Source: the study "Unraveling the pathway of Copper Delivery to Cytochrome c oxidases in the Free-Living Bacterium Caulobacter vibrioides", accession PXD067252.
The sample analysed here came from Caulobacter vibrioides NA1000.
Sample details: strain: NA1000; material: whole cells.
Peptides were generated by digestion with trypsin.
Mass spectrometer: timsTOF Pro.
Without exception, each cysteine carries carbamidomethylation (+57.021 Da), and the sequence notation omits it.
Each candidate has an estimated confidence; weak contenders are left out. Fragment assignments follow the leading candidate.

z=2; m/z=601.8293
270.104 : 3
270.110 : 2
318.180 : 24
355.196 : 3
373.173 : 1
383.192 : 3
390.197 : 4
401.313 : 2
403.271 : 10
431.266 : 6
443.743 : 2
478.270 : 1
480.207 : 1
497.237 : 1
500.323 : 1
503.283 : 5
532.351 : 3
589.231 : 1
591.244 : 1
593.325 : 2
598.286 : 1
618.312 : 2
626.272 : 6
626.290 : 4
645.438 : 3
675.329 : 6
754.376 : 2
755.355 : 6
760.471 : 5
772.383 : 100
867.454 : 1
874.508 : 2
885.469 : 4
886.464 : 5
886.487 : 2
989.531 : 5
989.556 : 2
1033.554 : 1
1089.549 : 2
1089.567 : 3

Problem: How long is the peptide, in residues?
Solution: The peptide has 11 residues.

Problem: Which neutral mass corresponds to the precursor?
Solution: Mass (neutral) 1201.644 Da, computed as (m/z − 1.00728) × 2.

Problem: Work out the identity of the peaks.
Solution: 390.197 is y3 +NEK, 503.283 is y4 +L, 618.312 is y5 +D, 675.329 is y6 +G, 772.383 is y7 +P, 885.469 is y8 +L, 1089.549 is y10 +GF, 318.180 is b3 +LGF, 431.266 is b4 +L, 373.173 is y3-NH3, 754.376 is y7-H2O, 755.355 is y7-NH3, 867.454 is y8-H2O, 403.271 is a4, 270.110 is internal PGD, 383.192 is internal LPGD, 497.237 is internal PGDLN

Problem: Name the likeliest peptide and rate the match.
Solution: LGFLPGDLNEK
Chance of being right: 0.90

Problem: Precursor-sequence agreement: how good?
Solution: The calculated m/z is 601.8244, so the error is +8.1 ppm.

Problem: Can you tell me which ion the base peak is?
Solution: m/z 772.383 is labelled y7, which refers to the last 7 residues (PGDLNEK), charge 1+.

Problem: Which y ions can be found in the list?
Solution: y3, y4, y5, y6, y7, y8 and y10.